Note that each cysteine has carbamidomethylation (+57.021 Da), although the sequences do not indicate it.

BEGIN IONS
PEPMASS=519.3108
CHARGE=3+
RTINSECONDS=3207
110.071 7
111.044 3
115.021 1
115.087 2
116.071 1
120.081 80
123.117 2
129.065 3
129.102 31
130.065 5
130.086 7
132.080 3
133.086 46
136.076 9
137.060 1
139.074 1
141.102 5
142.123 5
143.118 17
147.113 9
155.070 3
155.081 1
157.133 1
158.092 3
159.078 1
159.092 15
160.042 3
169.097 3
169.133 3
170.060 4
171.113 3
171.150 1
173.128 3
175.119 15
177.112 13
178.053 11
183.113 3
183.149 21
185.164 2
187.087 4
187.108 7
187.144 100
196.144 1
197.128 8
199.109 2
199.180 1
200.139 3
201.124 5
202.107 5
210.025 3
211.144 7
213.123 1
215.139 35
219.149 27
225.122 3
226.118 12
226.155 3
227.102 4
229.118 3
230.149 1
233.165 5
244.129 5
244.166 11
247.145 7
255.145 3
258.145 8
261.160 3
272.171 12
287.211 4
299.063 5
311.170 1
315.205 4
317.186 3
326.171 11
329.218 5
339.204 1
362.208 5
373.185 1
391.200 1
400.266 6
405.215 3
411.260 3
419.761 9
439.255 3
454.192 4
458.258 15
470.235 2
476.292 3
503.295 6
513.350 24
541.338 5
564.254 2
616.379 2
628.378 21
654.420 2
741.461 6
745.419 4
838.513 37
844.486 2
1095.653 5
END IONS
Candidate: TLFVSGLPIDIKPR (0.80); TLFVSGLPLDIKPR (0.15)
The I/L forms fit the peaks equally well.
Neutral mass: 1554.911 Da
Labelled peaks, assuming the first: 187.144 a2, 120.081 immonium F, 838.513 y7, 215.139 b2, 219.149 int. FV-CO, 513.350 y4, 183.149 int. LP-CO, 628.378 y5, 143.118 int. GL-CO, 175.119 y1, 226.118 int. VSG-H2O, 272.171 y2, 326.171 int. PID, 419.761 y7++, 197.128 b2-H2O, 258.145 int. SGL, 247.145 int. FV, 187.108 int. VS, 211.144 int. LP, 400.266 y3, 741.461 y6, 244.129 int. VSG, 201.124 int. ID-CO, 233.165 int. LF-CO, 362.208 b3, 1095.653 y10, 261.160 int. LF, 171.113 int. GL, 169.097 int. VS-H2O, 229.118 int. ID, 158.092 y1-NH3, 226.155 int. KP, 439.255 int. LPID, 255.145 y2-NH3, 391.200 int. FVSG

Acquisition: In terms of species, the sample is from Xenopus laevis. Digestion of the proteins employed trypsin. MS instrument: Q Exactive.